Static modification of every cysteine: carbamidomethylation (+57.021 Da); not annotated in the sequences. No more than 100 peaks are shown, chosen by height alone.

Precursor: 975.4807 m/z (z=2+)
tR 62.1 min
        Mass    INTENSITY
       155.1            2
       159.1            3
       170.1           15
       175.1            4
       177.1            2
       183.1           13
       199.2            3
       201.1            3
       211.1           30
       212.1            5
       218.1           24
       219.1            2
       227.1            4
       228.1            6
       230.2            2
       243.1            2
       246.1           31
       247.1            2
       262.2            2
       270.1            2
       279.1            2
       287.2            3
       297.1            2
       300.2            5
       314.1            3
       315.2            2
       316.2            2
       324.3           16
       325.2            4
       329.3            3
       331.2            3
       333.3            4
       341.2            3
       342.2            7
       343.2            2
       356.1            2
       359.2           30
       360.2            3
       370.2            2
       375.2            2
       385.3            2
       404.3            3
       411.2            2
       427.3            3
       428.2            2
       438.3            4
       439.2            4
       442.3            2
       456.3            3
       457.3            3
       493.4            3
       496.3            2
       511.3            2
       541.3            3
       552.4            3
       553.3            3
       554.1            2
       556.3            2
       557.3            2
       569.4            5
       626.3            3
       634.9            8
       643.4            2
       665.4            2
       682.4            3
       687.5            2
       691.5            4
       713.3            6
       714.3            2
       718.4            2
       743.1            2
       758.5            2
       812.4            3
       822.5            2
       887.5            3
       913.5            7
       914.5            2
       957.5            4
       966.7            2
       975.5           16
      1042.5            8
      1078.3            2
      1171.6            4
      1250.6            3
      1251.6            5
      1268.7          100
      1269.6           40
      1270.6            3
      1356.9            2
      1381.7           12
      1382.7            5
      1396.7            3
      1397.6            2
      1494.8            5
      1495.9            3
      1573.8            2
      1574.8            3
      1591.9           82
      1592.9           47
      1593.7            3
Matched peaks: y1 +R 175.1; y2 +S 262.2; y3 +A 333.3; y4 +Y 496.3; y5 +G 553.3; y6 +C 713.3; y7 +V 812.4; y8 +T 913.5; y9 +E 1042.5; y10 +E 1171.6; y11 +P 1268.7; y12 +L 1381.7; y13 +L 1494.8; y14 +P 1591.9; b2 +NM 246.1; b3 +I 359.2; b4 +P 456.3; b5 +L 569.4; b6 +L 682.4; y3-NH3 316.2; y11-H2O 1250.6; y11-NH3 1251.6; y14-H2O 1573.8; y14-NH3 1574.8; b2-H2O 228.1; b3-H2O 341.2; b3-NH3 342.2; b4-H2O 438.3; b5-NH3 552.4; b6-NH3 665.4; a2 218.1; a3 331.2; a5 541.3; b3 iso1 360.2; y6 iso1 714.3; y8 iso1 914.5; y11 iso1 1269.6; y12 iso1 1382.7; y13 iso1 1495.9; y14 iso1 1592.9
Suggested sequence: NMIPLLPEETVCGYASR (confidence 99%)
Mods: only the fixed ones; Precursor error: +4.2 ppm; Bonds covered: 15 of 16; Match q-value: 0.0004; Protein: Uncharacterized protein (Tb10.70.1620, Q38B62); Location: 522-538; Species: Trypanosoma brucei; Observed mass: 1948.947 Da

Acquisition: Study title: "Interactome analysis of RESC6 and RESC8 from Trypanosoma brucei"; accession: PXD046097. The material is from Trypanosoma brucei. Conditions of this sample: strain: procyclic form 29-13; material: mitochondrial extract; extract: streptavidin pulldown of biotinylated proteins; genotype: RESC8-TurboID, RESC14 RNAi. Proteins were cut into peptides with trypsin. Mass spectrometer Orbitrap Fusion Lumos, fragmentation HCD. Expect fragment mass errors of up to 0.5 m/z.